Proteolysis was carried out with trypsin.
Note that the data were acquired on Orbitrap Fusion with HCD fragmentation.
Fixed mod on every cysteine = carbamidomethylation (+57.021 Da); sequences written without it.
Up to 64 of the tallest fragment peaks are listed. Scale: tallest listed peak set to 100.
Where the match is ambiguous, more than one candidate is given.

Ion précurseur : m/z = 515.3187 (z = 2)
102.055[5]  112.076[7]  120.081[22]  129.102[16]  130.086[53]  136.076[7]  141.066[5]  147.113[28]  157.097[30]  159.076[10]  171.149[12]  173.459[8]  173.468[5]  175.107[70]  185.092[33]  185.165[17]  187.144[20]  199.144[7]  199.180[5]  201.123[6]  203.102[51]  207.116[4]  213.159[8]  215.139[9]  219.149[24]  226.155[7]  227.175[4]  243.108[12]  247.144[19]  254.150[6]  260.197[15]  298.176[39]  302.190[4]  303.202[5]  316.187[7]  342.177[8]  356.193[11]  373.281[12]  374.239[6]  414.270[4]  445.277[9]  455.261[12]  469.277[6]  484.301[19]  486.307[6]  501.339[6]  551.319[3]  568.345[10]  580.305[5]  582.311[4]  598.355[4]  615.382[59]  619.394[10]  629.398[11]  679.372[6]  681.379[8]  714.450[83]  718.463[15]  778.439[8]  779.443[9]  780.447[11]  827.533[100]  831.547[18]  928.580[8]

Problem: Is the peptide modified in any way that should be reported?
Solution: None.

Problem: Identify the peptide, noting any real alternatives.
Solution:
- TTLVNQLLK (prob. 99%)

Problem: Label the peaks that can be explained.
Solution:
147.113,y1+
260.197,y2+
373.281,y3+
501.339,y4+
615.382,y5+
714.450,y6+
827.533,y7+
414.270,y7++
928.580,y8+
203.102,b2+
316.187,b3+
129.102,y1-H2O+
130.086,y1-NH3+
598.355,y5-NH3+
185.092,b2-H2O+
298.176,b3-H2O+
175.107,a2+
185.165,int LV-CO
187.144,int TL-CO
199.180,int LL-CO
213.159,int LV
215.139,int TL
227.175,int LL
243.108,int NQ
342.177,int VNQ
356.193,int NQL
455.261,int LVNQ
469.277,int NQLL

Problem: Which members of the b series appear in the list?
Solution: b2 and b3.

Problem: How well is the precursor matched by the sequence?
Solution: The theoretical value, m/z 515.3188, yields a relative error of -0.1 ppm.

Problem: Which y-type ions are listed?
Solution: y1, y2, y3, y4, y5, y6, y7 and y8.